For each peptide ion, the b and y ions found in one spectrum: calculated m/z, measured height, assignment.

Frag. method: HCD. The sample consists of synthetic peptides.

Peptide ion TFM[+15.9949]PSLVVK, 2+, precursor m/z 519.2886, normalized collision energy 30
147.113 (8%) y1
246.181 (7%) y2
249.123 (21%) b2
345.250 (4%) y3
395.231 (19%) y7++
396.159 (10%) b3
458.334 (2%) y4
468.765 (5%) y8++
545.366 (5%) y5
642.419 (100%) y6
789.454 (54%) y7
792.396 (1%) b7
936.522 (2%) y8

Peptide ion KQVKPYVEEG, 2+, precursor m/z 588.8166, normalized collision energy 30
205.082 (40%) y2
257.161 (24%) b2
334.124 (31%) y3
356.229 (83%) b3
372.724 (7%) b6++
422.258 (26%) b7++
433.193 (7%) y4
484.324 (57%) b4
486.779 (69%) b8++
551.301 (100%) b9++
693.309 (81%) y6
744.440 (31%) b6
821.404 (38%) y7
843.509 (90%) b7
920.472 (64%) y8
972.551 (71%) b8
1048.531 (38%) y9

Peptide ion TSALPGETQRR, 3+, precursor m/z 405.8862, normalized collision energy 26
175.119 (2%) y1
189.087 (11%) b2
260.124 (7%) b3
280.667 (2%) y4++
373.208 (1%) b4
373.699 (2%) y6++
422.225 (87%) y7++
470.261 (1%) b5
478.767 (28%) y8++
514.286 (100%) y9++
557.802 (55%) y10++
843.443 (2%) y7

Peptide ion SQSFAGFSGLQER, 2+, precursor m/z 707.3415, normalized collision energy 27
175.119 (5%) y1
216.098 (62%) b2
303.130 (22%) b3
304.162 (5%) y2
450.198 (4%) b4
482.746 (2%) y9++
521.235 (8%) b5
545.304 (3%) y4
578.257 (2%) b6
599.796 (3%) y11++
602.326 (21%) y5
689.358 (46%) y6
725.325 (2%) b7
812.357 (1%) b8
836.426 (23%) y7
893.448 (100%) y8
964.485 (68%) y9
1111.553 (31%) y10
1198.585 (67%) y11

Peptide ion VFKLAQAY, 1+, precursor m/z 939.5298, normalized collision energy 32
182.081 (8%) y1
247.144 (17%) b2
253.118 (1%) y2
375.239 (30%) b3
381.177 (6%) y3
488.323 (100%) b4
559.360 (64%) b5
565.298 (3%) y5
687.419 (35%) b6
693.393 (28%) y6
758.456 (34%) b7
840.461 (7%) y7

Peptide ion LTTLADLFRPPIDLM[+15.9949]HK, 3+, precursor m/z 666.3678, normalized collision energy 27
147.113 (4%) y1
215.139 (27%) b2
284.172 (4%) y2
316.187 (5%) b3
429.271 (1%) b4
483.758 (2%) y8++
500.308 (1%) b5
516.298 (1%) b9++
544.291 (8%) y4
561.808 (6%) y9++
635.342 (17%) y10++
691.884 (17%) y11++
749.398 (48%) y12++
784.916 (100%) y13++
841.458 (36%) y14++
869.455 (2%) y7
891.982 (90%) y15++
942.506 (23%) y16++
966.508 (8%) y8